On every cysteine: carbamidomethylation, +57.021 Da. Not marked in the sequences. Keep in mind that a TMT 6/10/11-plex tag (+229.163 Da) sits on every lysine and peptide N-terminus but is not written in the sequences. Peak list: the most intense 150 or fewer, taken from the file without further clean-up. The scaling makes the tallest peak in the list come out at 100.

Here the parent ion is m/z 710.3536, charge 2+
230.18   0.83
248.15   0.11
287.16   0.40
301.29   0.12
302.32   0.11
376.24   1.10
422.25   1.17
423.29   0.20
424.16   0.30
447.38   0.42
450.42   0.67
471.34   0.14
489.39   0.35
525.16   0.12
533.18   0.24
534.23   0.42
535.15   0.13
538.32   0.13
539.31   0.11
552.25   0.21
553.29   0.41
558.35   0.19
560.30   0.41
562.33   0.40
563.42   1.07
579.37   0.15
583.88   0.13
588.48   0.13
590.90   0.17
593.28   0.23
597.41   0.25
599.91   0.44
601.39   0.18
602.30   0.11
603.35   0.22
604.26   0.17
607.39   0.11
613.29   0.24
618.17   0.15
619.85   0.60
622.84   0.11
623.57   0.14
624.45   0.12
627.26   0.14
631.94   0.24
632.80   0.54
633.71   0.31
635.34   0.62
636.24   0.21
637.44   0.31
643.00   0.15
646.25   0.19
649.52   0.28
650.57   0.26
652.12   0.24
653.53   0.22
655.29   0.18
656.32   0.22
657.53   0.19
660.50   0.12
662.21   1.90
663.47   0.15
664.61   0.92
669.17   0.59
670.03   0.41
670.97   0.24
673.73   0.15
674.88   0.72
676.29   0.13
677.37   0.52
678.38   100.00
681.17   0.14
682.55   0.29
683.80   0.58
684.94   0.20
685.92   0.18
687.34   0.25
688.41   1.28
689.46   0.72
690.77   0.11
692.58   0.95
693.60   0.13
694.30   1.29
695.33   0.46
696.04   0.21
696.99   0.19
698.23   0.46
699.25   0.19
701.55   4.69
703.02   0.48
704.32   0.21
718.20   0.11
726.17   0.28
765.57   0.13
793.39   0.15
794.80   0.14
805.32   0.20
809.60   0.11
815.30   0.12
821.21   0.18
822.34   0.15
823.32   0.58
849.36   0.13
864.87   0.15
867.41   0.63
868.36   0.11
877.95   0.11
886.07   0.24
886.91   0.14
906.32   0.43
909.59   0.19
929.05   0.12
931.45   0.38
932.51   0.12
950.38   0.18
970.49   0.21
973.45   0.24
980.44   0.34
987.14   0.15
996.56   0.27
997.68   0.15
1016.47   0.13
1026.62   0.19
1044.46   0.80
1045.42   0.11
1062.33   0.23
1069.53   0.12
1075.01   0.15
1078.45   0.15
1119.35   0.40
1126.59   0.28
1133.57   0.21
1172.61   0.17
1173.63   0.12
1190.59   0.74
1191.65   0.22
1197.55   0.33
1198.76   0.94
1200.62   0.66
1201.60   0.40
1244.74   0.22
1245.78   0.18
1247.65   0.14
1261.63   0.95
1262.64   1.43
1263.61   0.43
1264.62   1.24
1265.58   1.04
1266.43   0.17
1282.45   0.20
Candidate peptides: {"GYM[Oxidation]ECSAK": "75%", "other": "25%"}
Peak labels: p-H2O^2+ = 701.55

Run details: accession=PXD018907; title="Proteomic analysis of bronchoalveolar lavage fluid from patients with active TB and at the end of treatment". The sample material stems from Homo sapiens. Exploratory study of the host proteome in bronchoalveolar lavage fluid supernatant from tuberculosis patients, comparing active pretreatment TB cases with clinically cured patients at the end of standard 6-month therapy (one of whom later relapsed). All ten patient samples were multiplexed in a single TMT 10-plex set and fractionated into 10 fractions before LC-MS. BALF supernatant filtered, concentrated, albumin/IgG depleted, acetone precipitated, FASP trypsin digestion, TMT 10-plex labelling, pooled, C18 StageTip high-pH fractionation (10 fractions); nanoLC C18, Orbitrap Fusion Lumos, positive DDA SPS-MS3. Conditions of this sample: material: bronchoalveolar lavage fluid supernatant; mixed groups: active TB pretreatment and end of treatment in one TMT set; extract: albumin and IgG depleted, C18 StageTip fractionated peptides; fraction: fraction 3. The peptides result from digestion with trypsin. Instrument = Orbitrap Fusion Lumos; fragmentation = CID. MS2 resolution: low (0.5 m/z tolerance).